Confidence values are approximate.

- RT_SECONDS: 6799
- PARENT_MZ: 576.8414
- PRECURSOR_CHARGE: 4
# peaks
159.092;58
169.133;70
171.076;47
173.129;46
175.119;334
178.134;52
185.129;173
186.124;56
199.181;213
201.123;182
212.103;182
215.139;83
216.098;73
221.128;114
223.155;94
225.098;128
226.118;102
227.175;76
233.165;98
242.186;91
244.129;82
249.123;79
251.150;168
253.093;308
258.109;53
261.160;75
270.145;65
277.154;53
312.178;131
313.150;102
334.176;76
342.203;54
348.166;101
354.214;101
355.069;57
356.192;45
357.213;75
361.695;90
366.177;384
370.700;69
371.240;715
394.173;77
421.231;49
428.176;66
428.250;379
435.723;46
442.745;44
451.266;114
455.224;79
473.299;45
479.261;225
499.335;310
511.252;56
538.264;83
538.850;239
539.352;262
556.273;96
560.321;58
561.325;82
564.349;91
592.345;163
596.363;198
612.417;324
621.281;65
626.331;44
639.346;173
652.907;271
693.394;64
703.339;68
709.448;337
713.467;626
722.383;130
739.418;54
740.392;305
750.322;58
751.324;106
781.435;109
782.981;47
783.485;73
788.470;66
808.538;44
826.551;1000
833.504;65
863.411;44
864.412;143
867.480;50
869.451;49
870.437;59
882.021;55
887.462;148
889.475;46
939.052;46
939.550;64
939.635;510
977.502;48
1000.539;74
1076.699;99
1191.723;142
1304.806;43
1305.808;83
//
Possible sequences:
- ALKDPNTFLIDHLLTLKPVR, 0.99
Mods: none | Molecular formula: C107H178N28O28 | Calculated monoisotopic mass: 2303.3365 Da | Precursor mass error: -0.0 ppm | Bond coverage: 15 of 19 | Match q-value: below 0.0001 | Species: Dicentrarchus labrax | Neutral mass: 2303.336 Da
Fragment ions: y1 (175.119); y3 (371.240); y3++ (186.124); y4 (499.335); y5 (612.417); y6 (713.467); y7 (826.551); y8 (939.635); y9 (1076.699); y9++ (538.850); y10 (1191.723); y10++ (596.363); y11 (1304.806); y11++ (652.907); y12++ (709.448); y12+++ (473.299); y13++ (782.981); y14++ (833.504); y16++ (939.052); b2 (185.129); b4 (428.250); b6 (639.346); b7 (740.392); b7++ (370.700); b8 (887.462); b9 (1000.539); y3-NH3 (354.214); y7-H2O (808.538); y15-NH3++ (882.021); b7-H2O (722.383); b7-H2O++ (361.695); b8-H2O (869.451); b8-NH3 (870.437); b8-NH3++ (435.723); internal LI-CO (199.181); internal PN (212.103); internal LT (215.139); internal NT (216.098); internal TF-CO (221.128); internal HL-CO (223.155); internal DH-CO (225.098); internal LI (227.175); internal FL-CO (233.165); internal LK (242.186); internal KD (244.129); internal TF (249.123); internal HL (251.150); internal DH (253.093); internal FL (261.160); internal PNT (313.150); internal LID (342.203); internal LKD (357.213); internal IDH (366.177); internal DPNT (428.176); internal KDPN (455.224); internal LIDH (479.261); y9++ 13C (539.352); y13++ 13C (783.485); y16++ 13C (939.550)

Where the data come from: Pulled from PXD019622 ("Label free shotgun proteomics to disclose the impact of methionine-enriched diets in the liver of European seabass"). The sample derives from Dicentrarchus labrax. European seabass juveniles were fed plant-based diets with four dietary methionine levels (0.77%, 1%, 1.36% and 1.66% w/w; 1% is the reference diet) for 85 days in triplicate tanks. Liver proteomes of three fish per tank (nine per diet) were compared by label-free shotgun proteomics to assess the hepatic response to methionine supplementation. Peptides were produced with trypsin as the protease. The instrument was Q Exactive.